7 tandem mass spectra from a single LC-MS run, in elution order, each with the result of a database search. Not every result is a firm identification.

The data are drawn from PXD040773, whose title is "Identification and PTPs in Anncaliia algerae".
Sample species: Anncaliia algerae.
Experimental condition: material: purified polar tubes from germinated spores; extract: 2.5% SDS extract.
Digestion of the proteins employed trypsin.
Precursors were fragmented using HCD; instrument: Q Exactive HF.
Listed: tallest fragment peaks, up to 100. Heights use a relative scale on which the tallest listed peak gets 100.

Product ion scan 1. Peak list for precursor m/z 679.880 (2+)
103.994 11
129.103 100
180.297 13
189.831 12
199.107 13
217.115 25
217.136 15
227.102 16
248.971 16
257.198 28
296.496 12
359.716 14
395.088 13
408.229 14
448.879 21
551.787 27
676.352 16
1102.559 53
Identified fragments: y1-H2O = 129.103; b2 = 257.198; y10++ = 551.787; y6 = 676.352; y10 = 1102.559
Interpretation: KKPEVTPTETTK
Est. probability: 60%
Other contenders: something else 40%

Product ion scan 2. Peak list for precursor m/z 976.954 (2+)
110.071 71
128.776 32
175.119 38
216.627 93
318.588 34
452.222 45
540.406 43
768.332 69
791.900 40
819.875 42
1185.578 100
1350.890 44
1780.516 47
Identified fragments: imm(H) = 110.071; y1 = 175.119; b4 = 452.222; b7 = 768.332; y14++ = 819.875; y10 = 1185.578
Interpretation: NSLHSNDPATQNQIEER
Est. probability: 90%
Other contenders: n/a
Chemical formula: C78H125N27O32
Calculated mass: 1951.8984 Da
Taxon: Anncaliia algerae

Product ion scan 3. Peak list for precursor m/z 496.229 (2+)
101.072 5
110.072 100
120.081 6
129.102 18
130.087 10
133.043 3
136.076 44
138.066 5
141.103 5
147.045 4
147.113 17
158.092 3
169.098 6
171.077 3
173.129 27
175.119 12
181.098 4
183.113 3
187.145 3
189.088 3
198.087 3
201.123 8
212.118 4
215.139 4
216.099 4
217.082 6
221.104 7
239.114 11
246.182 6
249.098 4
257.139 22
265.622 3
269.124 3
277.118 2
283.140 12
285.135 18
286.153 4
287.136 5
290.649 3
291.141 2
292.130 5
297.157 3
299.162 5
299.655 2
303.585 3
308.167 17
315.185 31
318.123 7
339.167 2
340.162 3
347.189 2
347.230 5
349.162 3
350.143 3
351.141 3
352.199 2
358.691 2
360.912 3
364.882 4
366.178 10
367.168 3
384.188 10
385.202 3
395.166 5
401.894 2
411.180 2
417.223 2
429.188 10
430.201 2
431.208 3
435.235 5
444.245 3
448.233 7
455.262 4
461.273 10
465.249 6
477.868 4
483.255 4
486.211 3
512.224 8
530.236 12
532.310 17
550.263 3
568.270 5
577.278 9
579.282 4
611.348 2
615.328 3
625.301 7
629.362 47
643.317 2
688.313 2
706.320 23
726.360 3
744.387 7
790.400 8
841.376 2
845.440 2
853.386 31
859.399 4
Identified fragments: imm(H) = 110.072; imm(F) = 120.081; imm(C(cam)) = 133.043; y1-NH3 = 158.092; y1 = 175.119; a2 = 257.139; b2 = 285.135; y2-NH3 = 318.123; y3-NH3 = 431.208; y3 = 448.233; y4 = 577.278; y5-H2O = 688.313; y5 = 706.320; y6 = 853.386
Interpretation: HFEELC(cam)R picked at isotope +1
Est. probability: 98%
Other contenders: n/a
Chemical formula: C42H63N13O13S
Calculated mass: 989.4389 Da
Taxon: Anncaliia algerae

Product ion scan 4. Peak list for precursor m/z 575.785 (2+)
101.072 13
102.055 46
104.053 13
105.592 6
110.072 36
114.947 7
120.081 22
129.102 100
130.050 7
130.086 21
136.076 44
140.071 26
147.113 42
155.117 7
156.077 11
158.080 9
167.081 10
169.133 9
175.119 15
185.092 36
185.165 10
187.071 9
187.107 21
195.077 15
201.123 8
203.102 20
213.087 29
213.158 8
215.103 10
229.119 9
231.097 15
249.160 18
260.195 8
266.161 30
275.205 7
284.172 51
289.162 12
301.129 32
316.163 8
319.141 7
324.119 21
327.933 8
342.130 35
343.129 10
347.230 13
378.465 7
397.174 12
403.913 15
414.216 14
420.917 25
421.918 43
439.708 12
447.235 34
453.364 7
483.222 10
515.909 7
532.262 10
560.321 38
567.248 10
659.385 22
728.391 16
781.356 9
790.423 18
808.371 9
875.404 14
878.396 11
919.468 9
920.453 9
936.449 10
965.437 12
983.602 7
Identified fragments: a1 = 102.055; imm(M) = 104.053; imm(H) = 110.072; y1-H2O = 129.102; y1-NH3 = 130.086; imm(Y) = 136.076; y1 = 147.113; a2 = 203.102; b2-H2O = 213.087; b2 = 231.097; y2-H2O = 266.161; y2 = 284.172; b3-H2O = 342.130; int. IYH = 414.216; y3 = 447.235; y4 = 560.321; y5 = 659.385; y6 = 790.423; y7 = 919.468
Interpretation: ETEMVIYHK picked at isotope +1
Est. probability: 99%
Other contenders: n/a
Chemical formula: C51H80N12O16S
Calculated mass: 1148.5536 Da
Taxon: Anncaliia algerae

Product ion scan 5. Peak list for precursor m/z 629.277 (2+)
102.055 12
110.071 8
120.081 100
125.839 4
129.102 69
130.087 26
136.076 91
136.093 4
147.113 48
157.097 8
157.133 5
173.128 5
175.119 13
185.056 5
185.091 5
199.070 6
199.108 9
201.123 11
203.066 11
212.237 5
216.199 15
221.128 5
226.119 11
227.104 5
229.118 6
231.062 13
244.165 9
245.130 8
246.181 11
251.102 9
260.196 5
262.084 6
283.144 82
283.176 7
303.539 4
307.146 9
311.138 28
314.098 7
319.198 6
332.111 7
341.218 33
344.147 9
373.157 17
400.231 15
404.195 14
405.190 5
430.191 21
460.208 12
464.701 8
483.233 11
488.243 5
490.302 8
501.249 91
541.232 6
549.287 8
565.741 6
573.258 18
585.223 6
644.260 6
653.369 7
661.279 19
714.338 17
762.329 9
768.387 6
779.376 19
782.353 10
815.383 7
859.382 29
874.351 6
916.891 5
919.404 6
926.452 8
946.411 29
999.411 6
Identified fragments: imm(F) = 120.081; y1-H2O = 129.102; y1-NH3 = 130.087; imm(Y) = 136.076; y1 = 147.113; int. SP-CO = 157.097; int. SP = 185.091; int. PT = 199.108; int. YS = 251.102; int. TC(cam) = 262.084; a2 = 283.144; y2 = 307.146; b2 = 311.138; y6-NH3++ = 373.157; y3 = 404.195; y7++ = 430.191; y8-H2O++ = 464.701; y4 = 501.249; y5-NH3 = 644.260; y5 = 661.279; y6 = 762.329; y7 = 859.382; y8 = 946.411
Interpretation: FYSPTC(cam)PPC(cam)K picked at isotope +1
Est. probability: 99%
Other contenders: n/a
Chemical formula: C56H81N13O16S2
Calculated mass: 1255.5366 Da
Taxon: Anncaliia algerae

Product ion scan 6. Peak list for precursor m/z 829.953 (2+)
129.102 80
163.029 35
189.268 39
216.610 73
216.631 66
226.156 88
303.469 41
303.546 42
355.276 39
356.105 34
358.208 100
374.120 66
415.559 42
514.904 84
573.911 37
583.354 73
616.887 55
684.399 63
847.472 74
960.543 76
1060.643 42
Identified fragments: y1-H2O = 129.102; int. DEE-H2O = 356.105; y3 = 358.208; int. DEE = 374.120; y5 = 583.354; y6 = 684.399; y7 = 847.472; y8 = 960.543
Interpretation: LLDEEVIYTPKPNK
Est. probability: 90%
Other contenders: n/a
Chemical formula: C76H123N17O24
Calculated mass: 1657.8927 Da
Taxon: Anncaliia algerae

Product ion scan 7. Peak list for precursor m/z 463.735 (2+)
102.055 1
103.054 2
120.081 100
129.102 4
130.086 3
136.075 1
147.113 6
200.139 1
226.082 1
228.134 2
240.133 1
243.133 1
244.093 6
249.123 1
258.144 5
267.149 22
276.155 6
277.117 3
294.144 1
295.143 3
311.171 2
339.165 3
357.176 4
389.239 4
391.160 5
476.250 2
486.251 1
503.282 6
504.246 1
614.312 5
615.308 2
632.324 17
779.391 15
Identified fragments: imm(E) = 102.055; imm(F) = 120.081; y1-H2O = 129.102; y1-NH3 = 130.086; y1 = 147.113; int. NL-CO = 200.139; int. EN-H2O = 226.082; int. NL = 228.134; int. LE = 243.133; int. EN = 244.093; int. FE-CO = 249.123; y2-H2O = 258.144; a2 = 267.149; y2 = 276.155; int. FE = 277.117; b2 = 295.143; int. ENL-H2O = 339.165; int. ENL = 357.176; y3 = 389.239; int. FEN = 391.160; y4-NH3 = 486.251; y4 = 503.282; int. FENL = 504.246; y5-H2O = 614.312; y5 = 632.324; y6 = 779.391
Interpretation: FFENLEK
Est. probability: 99%
Other contenders: n/a
Chemical formula: C44H63N9O13
Calculated mass: 925.4545 Da
Taxon: Anncaliia algerae